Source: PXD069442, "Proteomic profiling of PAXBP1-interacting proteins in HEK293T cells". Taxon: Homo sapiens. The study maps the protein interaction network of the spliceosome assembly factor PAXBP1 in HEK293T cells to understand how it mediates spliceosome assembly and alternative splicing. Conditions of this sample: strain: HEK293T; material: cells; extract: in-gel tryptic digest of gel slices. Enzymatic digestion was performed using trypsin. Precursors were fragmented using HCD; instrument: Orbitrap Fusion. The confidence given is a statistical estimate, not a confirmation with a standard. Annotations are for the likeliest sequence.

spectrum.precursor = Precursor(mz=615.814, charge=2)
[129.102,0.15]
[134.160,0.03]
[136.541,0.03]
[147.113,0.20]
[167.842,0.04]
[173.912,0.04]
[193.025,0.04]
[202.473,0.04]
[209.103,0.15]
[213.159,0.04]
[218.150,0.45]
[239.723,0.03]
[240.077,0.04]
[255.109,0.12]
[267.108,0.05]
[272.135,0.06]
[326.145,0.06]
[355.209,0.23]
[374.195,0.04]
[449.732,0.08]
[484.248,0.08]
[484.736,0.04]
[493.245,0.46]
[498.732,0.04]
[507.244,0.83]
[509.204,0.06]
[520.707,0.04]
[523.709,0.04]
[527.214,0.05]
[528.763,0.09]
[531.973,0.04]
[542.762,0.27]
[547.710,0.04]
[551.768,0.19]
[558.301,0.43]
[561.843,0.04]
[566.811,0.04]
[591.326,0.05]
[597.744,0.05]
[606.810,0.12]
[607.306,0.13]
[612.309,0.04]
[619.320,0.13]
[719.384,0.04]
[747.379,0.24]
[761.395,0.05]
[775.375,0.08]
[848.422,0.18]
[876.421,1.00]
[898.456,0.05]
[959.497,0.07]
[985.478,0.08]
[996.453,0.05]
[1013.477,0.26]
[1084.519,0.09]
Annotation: 147.113 -> y1; 218.150 -> y2; 355.209 -> y3; 484.248 -> y4; 612.309 -> y5; 775.375 -> y6; 959.497 -> y8; 558.301 -> y9^2; 272.135 -> b2; 619.320 -> b5; 747.379 -> b6; 374.195 -> b6^2; 876.421 -> b7; 1013.477 -> b8; 507.244 -> b8^2; 1084.519 -> b9; 542.762 -> b9^2; 129.102 -> y1-H2O; 255.109 -> b2-NH3; 326.145 -> b3-NH3; 996.453 -> b8-NH3; 498.732 -> b8-NH3^2; 591.326 -> a5; 719.384 -> a6; 848.422 -> a7; 985.478 -> a8; 606.810 -> precursor-H2O^2; 607.306 -> precursor-NH3^2; 209.103 -> int. HA; 267.108 -> int. EH
Putative IDs:
1. DRALYQEHAK	secure
PTMs: none
Molecular formula: C53H83N17O17
Theoretical neutral mass: 1229.6153 Da
Explained intensity: 77%
Species: Homo sapiens